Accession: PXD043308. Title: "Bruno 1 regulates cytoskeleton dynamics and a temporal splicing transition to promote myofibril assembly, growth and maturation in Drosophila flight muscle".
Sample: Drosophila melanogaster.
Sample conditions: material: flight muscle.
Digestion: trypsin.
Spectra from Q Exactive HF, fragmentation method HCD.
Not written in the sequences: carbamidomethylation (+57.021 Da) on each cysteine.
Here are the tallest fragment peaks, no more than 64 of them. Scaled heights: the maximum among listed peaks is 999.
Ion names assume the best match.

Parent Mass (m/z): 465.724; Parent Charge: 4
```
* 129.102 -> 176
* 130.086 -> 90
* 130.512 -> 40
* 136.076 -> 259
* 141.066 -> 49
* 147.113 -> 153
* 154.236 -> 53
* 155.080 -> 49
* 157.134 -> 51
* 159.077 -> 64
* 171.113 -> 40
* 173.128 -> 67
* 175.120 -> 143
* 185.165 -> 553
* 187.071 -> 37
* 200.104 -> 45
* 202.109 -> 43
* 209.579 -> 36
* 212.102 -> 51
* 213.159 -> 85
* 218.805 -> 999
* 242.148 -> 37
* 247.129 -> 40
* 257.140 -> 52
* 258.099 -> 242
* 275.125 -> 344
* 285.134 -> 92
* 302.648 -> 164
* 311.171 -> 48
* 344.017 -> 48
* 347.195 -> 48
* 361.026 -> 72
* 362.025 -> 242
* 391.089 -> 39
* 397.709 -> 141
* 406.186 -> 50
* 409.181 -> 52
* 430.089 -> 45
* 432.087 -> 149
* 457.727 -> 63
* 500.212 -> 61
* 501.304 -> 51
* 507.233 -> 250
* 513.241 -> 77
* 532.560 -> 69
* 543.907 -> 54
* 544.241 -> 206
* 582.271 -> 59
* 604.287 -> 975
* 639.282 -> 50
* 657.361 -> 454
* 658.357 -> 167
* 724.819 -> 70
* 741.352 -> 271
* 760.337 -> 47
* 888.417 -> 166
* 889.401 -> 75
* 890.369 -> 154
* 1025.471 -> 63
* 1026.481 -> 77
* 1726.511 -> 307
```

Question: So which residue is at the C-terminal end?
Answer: Arginine [R].

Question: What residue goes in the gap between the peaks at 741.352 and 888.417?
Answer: They sit 147.065 apart, and that matches phenylalanine (F) (residue mass 147.068).

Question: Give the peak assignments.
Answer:
175.120,y1
406.186,y3
507.233,y4
604.287,y5
302.648,y5 2+
741.352,y6
888.417,y7
1025.471,y8
513.241,y8 2+
724.819,y12 2+
760.337,y13 2+
213.159,b2
185.165,a2
1026.481,y8 13C

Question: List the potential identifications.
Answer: VLQAGDNHHFHPTCAR, probability 0.99

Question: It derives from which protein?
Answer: Uncoordinated 115a, isoform B (Unc-115a, E1JIH3), residues 281 to 296 (shared; other genes: 3).

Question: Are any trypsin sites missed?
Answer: There are none.

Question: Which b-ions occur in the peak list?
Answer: b2.